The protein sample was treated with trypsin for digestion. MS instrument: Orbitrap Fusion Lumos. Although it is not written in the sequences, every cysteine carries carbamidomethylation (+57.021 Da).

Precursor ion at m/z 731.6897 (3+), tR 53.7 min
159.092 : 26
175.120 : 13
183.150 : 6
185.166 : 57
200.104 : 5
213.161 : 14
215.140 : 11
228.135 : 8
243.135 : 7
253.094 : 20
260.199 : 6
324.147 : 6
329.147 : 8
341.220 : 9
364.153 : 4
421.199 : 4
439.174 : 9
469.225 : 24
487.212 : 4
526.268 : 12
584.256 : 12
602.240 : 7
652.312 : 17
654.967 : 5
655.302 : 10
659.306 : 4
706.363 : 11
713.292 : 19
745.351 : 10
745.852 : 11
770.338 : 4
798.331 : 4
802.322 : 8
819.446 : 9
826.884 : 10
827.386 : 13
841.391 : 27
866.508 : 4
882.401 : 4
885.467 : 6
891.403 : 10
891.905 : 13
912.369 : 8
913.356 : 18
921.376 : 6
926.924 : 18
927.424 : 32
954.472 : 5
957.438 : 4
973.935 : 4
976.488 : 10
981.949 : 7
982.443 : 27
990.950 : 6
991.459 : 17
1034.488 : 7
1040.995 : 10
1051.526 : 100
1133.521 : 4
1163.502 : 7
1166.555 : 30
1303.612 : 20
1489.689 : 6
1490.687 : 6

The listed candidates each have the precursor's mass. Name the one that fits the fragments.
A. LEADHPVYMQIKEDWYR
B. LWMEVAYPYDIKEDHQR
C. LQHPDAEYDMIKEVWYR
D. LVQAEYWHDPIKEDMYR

D = LVQAEYWHDPIKEDMYR. Looking at matched b and y ions, we get 2 for A, 1 for B, 1 for C and 20 for D.

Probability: 0.99
Explained peaks: 159.09: immonium W, 175.12: y1, 185.17: a2, 200.10: internal-QA, 213.16: b2, 228.14: internal-VQ, 253.09: internal-HD, 324.15: internal-WH, 329.15: internal-QAE, 341.22: b3, 364.15: internal-AEY, 421.20: y6^2+, 439.17: internal-WHD, 469.23: y3, 487.21: internal-YWH, 526.27: y8^2+, 584.26: y4, 602.24: internal-YWHD, 652.31: y10^2+, 713.29: y5, 745.35: y11^2+, 745.85: y11^2+ iso1, 826.88: y12^2+, 827.39: y12^2+ iso1, 841.39: y6, 882.40: y13-18^2+, 891.40: y13^2+, 891.91: y13^2+ iso1, 926.92: y14^2+, 927.42: y14^2+ iso1, 954.47: y7, 981.95: y15-18^2+, 982.44: y15-17^2+, 990.95: y15^2+, 1051.53: y8, 1166.56: y9, 1303.61: y10, 1489.69: y11, 1490.69: y11 iso1